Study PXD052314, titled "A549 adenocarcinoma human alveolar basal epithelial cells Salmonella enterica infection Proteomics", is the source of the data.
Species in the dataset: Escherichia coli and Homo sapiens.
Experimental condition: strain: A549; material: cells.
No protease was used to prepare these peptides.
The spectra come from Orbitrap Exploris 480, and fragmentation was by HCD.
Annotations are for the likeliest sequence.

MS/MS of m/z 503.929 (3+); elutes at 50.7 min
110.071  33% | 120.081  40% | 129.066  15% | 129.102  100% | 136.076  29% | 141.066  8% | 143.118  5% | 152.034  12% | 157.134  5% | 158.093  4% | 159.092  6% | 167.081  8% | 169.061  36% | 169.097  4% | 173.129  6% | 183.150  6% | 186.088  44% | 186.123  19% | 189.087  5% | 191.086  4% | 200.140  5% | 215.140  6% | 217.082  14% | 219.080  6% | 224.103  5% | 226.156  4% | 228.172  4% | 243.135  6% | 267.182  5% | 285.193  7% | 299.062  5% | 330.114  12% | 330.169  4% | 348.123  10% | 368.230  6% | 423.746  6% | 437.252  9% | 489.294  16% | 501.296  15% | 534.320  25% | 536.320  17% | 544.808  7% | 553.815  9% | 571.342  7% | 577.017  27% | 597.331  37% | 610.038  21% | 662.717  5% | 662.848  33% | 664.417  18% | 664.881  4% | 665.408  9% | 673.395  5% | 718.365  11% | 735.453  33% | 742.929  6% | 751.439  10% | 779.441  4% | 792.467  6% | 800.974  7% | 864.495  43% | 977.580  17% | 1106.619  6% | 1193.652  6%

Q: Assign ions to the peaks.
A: imm Y (136.076); a2 (158.093); b2-NH3 (169.061); b2 (186.088); int(SE-CO) (189.087); int(MS-CO) (191.086); int(AK) (200.140); int(EI-CO) (215.140); int(SE) (217.082); int(MS) (219.080); int(KV) (228.172); int(EI) (243.135); int(MSE-H2O) (330.114); int(SEI) (330.169); int(MSE) (348.123); y6^2+ (368.230); y7-H2O^2+ (423.746); y3 (437.252); y8^2+ (489.294); y4 (536.320); y9-H2O^2+ (544.808); y9^2+ (553.815); y10^2+ (597.331); y11^2+ (662.848); y5 (664.417); y12-NH3^2+ (718.365); y6 (735.453); y7 (864.495); y8 (977.580); y9 (1106.619); y10 (1193.652)

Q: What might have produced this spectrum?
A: GQMSEIEAKVRYV 99%

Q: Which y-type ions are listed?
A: y3, y4, y5, y6, y7, y8, y9, y10 and y11.

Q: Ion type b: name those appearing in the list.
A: b2.